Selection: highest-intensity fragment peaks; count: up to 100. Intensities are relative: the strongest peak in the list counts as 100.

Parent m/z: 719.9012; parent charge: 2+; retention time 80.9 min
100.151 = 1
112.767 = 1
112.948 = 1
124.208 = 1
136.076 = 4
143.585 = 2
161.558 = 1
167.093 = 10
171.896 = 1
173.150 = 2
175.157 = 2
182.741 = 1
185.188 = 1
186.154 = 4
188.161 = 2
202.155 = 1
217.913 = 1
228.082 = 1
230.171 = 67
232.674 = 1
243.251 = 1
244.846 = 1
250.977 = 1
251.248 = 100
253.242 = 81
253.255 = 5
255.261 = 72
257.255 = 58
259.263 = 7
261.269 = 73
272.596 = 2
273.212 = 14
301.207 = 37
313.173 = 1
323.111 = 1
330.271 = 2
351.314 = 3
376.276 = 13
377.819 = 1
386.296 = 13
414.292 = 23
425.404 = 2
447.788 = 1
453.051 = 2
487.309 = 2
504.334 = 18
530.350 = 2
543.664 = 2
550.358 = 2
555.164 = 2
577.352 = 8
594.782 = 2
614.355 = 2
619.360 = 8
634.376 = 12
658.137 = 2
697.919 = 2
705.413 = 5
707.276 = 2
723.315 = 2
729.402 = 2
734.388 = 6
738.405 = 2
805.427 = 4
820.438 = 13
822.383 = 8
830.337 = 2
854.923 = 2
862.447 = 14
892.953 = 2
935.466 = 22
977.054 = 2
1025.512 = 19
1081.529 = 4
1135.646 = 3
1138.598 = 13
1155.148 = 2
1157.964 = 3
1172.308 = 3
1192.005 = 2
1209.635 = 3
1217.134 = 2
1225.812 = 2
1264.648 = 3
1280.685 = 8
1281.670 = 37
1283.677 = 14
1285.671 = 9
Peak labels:
m/z 376.276: y1 +K(tmt)
m/z 504.334: y2 +Q
m/z 619.360: y3 +D
m/z 734.388: y4 +D
m/z 805.427: y5 +A
m/z 862.447: y6 +G
m/z 1025.512: y7 +Y
m/z 1138.598: y8 +I
m/z 301.207: b1 +(tmt)-A
m/z 414.292: b2 +I
m/z 577.352: b3 +Y
m/z 634.376: b4 +G
m/z 705.413: b5 +A
m/z 820.438: b6 +D
m/z 935.466: b7 +D
m/z 487.309: y2-17
m/z 273.212: a1
m/z 386.296: a2
m/z 136.076: Y immonium
m/z 230.171: cleaved tag
Best match: (tmt)-AIYGADDQK(tmt)
Probability: 99%
Runners-up: nothing close
Mods: a TMT 6/10/11-plex tag on the N-terminus and a TMT 6/10/11-plex tag on K9
Formula: C58[13C]8H105N13[15N]2O20
Monoisotopic mass: 1437.7869 Da
Cleavages seen: 8 of 8
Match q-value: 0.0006
From protein: Nucleoside diphosphate kinase homolog 5 (MGAL_10B026190, A0A8B6DBB7)
Residues: 120-128
Organism: Mytilus galloprovincialis
Neutral mass: 1437.788 Da

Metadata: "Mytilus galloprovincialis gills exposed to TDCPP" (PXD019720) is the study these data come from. The sample analysed here came from Mytilus galloprovincialis. Recorded for this sample: run type: fraction series; material: gills; mixed conditions: control, solvent control (acetone) and TDCPP 10 µg/L at 7 and 28 days; extract: high pH reversed-phase peptide fraction; fraction: fraction 3. Protein cleavage by trypsin. Spectrometer: LTQ Orbitrap Elite.